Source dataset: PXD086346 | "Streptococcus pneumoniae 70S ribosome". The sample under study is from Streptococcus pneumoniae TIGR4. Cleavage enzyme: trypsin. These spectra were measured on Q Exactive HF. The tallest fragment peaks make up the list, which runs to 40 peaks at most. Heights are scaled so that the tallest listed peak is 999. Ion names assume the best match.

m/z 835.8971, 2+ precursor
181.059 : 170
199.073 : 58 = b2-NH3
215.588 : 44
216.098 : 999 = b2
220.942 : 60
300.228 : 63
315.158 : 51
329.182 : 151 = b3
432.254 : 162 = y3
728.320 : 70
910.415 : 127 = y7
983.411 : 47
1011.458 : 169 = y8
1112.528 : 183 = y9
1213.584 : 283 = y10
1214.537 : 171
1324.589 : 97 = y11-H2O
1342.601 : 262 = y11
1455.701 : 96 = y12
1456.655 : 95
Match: SQIETTTSEFDREK - 99%
Mods: none
Elemental formula: C69H111N19O29
Explained intensity: 77%
Cleavages seen: 7 of 13
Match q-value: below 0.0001
Protein's organism: Streptococcus pneumoniae
Order not shown by the fragments: S1-Q2, S8-D11, R12-K14